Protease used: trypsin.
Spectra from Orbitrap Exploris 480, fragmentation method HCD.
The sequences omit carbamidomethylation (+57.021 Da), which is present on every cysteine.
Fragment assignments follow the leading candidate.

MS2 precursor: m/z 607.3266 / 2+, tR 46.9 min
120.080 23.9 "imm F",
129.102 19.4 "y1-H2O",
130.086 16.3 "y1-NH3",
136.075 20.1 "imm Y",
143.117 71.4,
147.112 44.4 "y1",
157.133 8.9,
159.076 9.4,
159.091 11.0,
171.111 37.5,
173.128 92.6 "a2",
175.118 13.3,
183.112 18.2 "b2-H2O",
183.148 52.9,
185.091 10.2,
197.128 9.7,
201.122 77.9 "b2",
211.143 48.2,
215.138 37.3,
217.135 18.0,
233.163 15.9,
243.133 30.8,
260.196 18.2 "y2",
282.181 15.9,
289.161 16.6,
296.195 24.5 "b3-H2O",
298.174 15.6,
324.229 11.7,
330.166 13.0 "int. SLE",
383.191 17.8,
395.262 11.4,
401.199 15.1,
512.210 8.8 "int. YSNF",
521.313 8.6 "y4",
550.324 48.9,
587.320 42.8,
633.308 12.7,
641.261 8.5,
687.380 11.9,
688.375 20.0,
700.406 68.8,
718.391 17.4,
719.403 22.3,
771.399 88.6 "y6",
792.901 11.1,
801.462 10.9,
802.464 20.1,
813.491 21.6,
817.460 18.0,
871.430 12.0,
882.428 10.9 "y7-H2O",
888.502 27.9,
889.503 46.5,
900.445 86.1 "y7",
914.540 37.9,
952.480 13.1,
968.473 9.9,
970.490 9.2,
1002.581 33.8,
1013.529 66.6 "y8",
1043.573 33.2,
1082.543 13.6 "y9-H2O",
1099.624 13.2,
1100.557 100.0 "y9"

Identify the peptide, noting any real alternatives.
{"ISLEYSNFIK": "near certain, 99%"}

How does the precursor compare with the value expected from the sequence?
The error is -0.3 ppm relative to the theoretical m/z of 607.3268.

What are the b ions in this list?
b2.